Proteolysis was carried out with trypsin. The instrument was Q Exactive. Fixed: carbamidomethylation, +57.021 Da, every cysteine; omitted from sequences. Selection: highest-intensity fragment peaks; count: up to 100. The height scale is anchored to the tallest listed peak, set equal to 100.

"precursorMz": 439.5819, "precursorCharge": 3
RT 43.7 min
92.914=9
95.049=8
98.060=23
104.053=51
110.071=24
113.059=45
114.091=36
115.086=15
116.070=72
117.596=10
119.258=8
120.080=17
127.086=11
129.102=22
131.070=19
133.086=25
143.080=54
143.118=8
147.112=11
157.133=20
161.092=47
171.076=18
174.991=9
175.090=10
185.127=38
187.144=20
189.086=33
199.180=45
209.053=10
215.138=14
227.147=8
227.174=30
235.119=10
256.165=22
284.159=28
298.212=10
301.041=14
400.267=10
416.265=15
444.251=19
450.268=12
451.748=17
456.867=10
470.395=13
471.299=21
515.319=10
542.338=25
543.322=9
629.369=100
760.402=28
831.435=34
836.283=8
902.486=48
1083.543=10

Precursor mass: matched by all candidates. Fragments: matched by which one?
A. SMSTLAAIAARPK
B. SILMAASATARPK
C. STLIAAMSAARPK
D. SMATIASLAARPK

Answer: C

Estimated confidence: 0.99
Identified fragments: y6 = 629.369, imm(M) = 104.053, y9 = 902.486, a2 = 161.092, y8 = 831.435, b2 = 189.086, b3-H2O = 284.159, y7 = 760.402, y5 = 542.338, int IAA = 256.165, y1-H2O = 129.102, y4 = 471.299, b2-H2O = 171.076, y9 2+ = 451.748, y1 = 147.112, y3 = 400.267, int LIA = 298.212